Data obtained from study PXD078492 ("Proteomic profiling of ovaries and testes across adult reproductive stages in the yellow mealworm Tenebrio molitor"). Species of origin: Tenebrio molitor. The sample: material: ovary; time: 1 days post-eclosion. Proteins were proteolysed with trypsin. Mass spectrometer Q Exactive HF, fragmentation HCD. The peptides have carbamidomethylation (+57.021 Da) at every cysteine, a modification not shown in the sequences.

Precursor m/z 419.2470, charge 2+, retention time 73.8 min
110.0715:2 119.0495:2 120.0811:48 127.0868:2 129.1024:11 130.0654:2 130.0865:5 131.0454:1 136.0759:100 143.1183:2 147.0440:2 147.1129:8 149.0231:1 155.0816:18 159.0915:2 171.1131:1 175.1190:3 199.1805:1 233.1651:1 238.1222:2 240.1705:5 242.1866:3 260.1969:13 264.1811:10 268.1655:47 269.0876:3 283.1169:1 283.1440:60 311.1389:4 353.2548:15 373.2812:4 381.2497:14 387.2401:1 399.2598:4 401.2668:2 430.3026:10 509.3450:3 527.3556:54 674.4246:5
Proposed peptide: YFPGLLK (prob. 99%)
Chemical formula: C43H64N8O9
Theoretical neutral mass: 836.4796 Da
Mass error: -0.2 ppm
Share of listed intensity explained: 89%
Bond coverage: 6 of 6
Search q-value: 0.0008
Protein: Inorganic pyrophosphatase (GEV33_007880, A0A8J6LBJ7)
Neutral mass: 836.479 Da
Ion assignments:
110.0715 2 none
119.0495 2 none
120.0811 48 imm(F)
127.0868 2 PG-CO internal
129.1024 11 y1-H2O
130.0654 2 none
130.0865 5 y1-NH3
131.0454 1 none
136.0759 100 imm(Y)
143.1183 2 GL-CO internal
147.0440 2 none
147.1129 8 y1
149.0231 1 none
155.0816 18 PG internal
159.0915 2 none
171.1131 1 GL internal
175.1190 3 none
199.1805 1 none
233.1651 1 none
238.1222 2 none
240.1705 5 none
242.1866 3 y2-H2O
260.1969 13 y2
264.1811 10 y5(2+)
268.1655 47 PGL internal
269.0876 3 none
283.1169 1 none
283.1440 60 a2
311.1389 4 b2
353.2548 15 none
373.2812 4 y3
381.2497 14 PGLL internal
387.2401 1 none
399.2598 4 none
401.2668 2 none
430.3026 10 y4
509.3450 3 none
527.3556 54 y5
674.4246 5 y6